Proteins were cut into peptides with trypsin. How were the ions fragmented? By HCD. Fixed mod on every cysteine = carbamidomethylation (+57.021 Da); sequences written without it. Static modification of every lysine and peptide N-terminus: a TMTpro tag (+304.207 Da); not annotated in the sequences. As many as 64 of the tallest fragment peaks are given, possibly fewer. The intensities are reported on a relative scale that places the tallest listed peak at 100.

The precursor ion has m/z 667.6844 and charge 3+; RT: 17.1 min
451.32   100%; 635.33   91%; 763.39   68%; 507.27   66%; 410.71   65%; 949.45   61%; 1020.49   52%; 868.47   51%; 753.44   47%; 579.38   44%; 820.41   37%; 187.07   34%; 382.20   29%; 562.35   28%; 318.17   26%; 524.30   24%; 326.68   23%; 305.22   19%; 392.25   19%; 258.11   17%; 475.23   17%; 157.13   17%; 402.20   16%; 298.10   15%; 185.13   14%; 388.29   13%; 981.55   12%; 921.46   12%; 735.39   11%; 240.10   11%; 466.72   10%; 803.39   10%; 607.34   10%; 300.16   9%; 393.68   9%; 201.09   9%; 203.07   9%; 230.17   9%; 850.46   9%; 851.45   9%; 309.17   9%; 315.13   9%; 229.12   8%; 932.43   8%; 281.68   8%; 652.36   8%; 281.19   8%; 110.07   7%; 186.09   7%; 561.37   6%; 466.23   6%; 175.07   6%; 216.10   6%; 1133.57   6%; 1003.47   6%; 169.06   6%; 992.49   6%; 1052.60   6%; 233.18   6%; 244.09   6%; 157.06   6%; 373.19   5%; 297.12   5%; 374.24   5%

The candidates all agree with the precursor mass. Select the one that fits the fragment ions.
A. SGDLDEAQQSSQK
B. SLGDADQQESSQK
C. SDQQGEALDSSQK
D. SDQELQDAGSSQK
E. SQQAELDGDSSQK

The answer is SDQQGEALDSSQK, option C. Matched b and y ions per candidate: 6 for A, 5 for B, 14 for C, 6 for D and 6 for E.

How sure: 0.99
Ions assigned:
y1: 451.32
y2: 579.38
y4: 753.44
y5: 868.47
y6: 981.55
y7: 1052.60
b1: 392.25
b2: 507.27
b3: 635.33
b4: 763.39
b5: 820.41
b6: 949.45
b7: 1020.49
b8: 1133.57
y2-H2O: 561.37
y2-NH3: 562.35
y2-NH3 2+: 281.68
y5-H2O: 850.46
b5-NH3: 803.39
b6-NH3: 932.43
b7-NH3: 1003.47
a3: 607.34
a4: 735.39
a6: 921.46
a7: 992.49
int SS-H2O: 157.06
int AL-CO: 157.13
int GE-H2O: 169.06
int SS: 175.07
int AL: 185.13
int QG: 186.09
int GE: 187.07
int EA: 201.09
int DS: 203.07
int SQ: 216.10
int LD: 229.12
int GEA-H2O: 240.10
int DQ: 244.09
int GEA: 258.11
int QGE-H2O: 297.12
int ALD: 300.16
int QGE: 315.13
cleaved tag: 305.22